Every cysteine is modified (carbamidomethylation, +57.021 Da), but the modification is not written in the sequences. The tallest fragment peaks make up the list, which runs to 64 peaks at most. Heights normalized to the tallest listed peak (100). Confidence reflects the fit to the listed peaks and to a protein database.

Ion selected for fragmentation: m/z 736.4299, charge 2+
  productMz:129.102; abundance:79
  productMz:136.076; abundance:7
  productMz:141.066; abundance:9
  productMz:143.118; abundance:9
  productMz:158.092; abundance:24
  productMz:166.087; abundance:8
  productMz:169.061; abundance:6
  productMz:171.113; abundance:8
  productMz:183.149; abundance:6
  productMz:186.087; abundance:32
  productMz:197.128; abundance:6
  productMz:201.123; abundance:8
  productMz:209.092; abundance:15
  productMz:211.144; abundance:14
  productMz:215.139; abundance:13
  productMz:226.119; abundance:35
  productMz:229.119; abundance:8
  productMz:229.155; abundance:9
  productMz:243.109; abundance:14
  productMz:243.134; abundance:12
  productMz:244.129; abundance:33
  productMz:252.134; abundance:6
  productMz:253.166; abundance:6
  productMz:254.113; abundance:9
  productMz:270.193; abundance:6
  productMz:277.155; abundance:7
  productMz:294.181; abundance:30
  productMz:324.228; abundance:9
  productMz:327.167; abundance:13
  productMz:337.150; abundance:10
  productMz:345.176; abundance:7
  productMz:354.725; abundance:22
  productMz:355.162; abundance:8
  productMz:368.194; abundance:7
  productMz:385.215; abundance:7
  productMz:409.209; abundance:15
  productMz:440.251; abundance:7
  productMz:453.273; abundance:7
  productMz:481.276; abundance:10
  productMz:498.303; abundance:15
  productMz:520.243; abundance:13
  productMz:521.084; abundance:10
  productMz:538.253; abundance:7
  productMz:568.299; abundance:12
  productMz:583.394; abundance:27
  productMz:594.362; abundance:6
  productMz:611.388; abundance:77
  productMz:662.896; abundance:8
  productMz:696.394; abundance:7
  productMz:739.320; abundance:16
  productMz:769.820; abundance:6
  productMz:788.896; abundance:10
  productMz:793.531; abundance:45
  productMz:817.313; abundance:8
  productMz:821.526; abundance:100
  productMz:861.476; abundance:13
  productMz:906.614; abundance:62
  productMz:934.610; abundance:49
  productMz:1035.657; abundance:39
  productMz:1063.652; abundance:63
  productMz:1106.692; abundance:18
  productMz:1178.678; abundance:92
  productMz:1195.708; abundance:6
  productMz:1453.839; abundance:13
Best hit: IRDLLPLIEDKF
P(correct): 99%
Mods: none
Elemental formula: C69H114N16O19
Theoretical neutral mass: 1470.8446 Da
Source protein: Nucleoporin p58/p45 (npp-4, Q9XWK3)
Species: Caenorhabditis elegans
Peak assignments: 821.526 b7, 1178.678 b10, 611.388 b5, 1063.652 b9, 906.614 a8, 934.610 b8, 793.531 a7, 1035.657 a9, 244.129 internal-DK, 294.181 y2, 583.394 a5, 354.725 b6++, 409.209 y3, 498.303 b4, 211.144 internal-LP, 861.476 y7, 215.139 internal-IE-CO, 520.243 y4-H2O, 568.299 internal-PLIED, 243.134 internal-IE, 481.276 b4-NH3, 324.228 internal-LLP, 201.123 internal-DL-CO, 166.087 y1, 229.119 internal-DL, 277.155 y2-NH3, 538.253 y4, 696.394 internal-PLIEDK, 368.194 b3-NH3, 453.273 internal-PLIE, 183.149 internal-LP-CO, 270.193 b2, 594.362 b5-NH3, 253.166 b2-NH3

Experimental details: Species sampled: Caenorhabditis elegans. Recorded for this sample: strain: syp-4::ha(ie29); gfp::cosa-1(meIs8); genotype: HA-tagged SYP-4, GFP-tagged COSA-1; material: meiotic nuclei from germline; time: young adult (48 hours after L1); medium: peptone-enriched nematode growth medium with E. coli OP50; treatment: bait: anti-HA antibody (SYP-4::HA); extract: anti-HA immunoprecipitation, in-gel digestion. Protease for the digest: chymotrypsin.